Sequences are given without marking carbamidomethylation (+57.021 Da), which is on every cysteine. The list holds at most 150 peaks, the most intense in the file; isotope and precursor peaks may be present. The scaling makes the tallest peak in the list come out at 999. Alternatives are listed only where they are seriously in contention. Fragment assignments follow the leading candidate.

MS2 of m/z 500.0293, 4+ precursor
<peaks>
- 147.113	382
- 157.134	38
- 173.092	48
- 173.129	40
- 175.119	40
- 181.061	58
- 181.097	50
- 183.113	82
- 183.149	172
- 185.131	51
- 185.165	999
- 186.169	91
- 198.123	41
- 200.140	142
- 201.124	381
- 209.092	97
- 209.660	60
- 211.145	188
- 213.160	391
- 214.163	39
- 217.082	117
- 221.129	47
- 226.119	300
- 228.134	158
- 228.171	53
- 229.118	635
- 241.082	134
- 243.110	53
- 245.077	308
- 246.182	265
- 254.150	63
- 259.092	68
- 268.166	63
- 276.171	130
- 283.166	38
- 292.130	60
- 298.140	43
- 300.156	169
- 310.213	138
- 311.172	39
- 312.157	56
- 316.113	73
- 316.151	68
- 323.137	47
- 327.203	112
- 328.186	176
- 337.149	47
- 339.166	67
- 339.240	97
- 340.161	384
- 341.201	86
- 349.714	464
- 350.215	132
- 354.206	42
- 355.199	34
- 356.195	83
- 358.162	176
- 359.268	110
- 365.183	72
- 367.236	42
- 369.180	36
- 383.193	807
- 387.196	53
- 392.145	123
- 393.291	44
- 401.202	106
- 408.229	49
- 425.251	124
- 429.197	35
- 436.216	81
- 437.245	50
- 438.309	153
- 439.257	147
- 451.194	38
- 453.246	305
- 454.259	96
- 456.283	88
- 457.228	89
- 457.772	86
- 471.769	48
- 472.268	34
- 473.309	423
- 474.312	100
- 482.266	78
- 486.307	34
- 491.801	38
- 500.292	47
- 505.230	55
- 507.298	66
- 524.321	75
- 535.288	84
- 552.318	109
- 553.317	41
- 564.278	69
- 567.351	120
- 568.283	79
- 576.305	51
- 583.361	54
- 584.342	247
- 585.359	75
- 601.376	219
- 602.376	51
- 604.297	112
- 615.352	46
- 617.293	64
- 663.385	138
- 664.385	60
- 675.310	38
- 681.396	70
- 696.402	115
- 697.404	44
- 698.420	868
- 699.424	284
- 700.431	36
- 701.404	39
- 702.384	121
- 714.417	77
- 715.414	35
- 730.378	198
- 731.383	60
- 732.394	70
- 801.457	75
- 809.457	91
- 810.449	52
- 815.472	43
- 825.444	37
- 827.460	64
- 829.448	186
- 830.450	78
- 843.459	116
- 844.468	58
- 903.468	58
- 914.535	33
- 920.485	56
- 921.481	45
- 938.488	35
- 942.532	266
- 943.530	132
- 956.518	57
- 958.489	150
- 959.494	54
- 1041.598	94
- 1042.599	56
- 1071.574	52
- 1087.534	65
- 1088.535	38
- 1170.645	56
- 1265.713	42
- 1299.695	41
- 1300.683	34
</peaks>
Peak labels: y1 147.113, y2 246.182, y3 359.268, y4 473.309, y6 698.420, y6²⁺ 349.714, y7 827.460, y11 1265.713, b2 213.160, b3 328.186, b4 457.228, b5 604.297, b6 732.394, b7 829.448, b8 942.532, b8²⁺ 471.769, b9 1041.598, b10 1170.645, b11 1299.695, y2-H2O 228.171, y4-NH3 456.283, y5-NH3 584.342, y6-NH3 681.396, y6-NH3²⁺ 341.201, y7-H2O 809.457, y8-H2O 938.488, a2 185.165, a5 576.305, a7 801.457, a8 914.535, int(PLV) 310.213, int(NLV) 327.203, int(KPL) 339.240, int(PQN) 340.161, int(QNL) 356.195, int(LDE) 358.162, int(DEF) 392.145, int(KPLV) 438.309, int(PLVE) 439.257, int(PQNL) 453.246, int(FKPL) 486.307, int(LDEF) 505.230, int(PQNLV) 552.318, a2 13C 186.169, b2 13C 214.163, y6²⁺ 13C 350.215, b8²⁺ 13C 472.268, y4 13C 474.312, int(PQNLV) 13C 553.317, y6 13C 699.424, y6 13C2 700.431, b7 13C 830.450, b8 13C 943.530, b9 13C 1042.599
ID: VLDEFKPLVEEPQNLVK
Certainty: 0.99
PTMs: none
Calculated mass: 1996.0881 Da
Share of listed intensity explained: 50%
Backbone bonds with an ion: 14 of 16
Observed mass: 1996.088 Da

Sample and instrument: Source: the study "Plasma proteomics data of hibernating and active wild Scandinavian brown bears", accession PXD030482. The sample material stems from Ursus arctos arctos. Sample details: material: blood plasma (EDTA); extract: 50K MWCO filter permeate. The protease used was trypsin. Instrument = Q Exactive HF; fragmentation = HCD.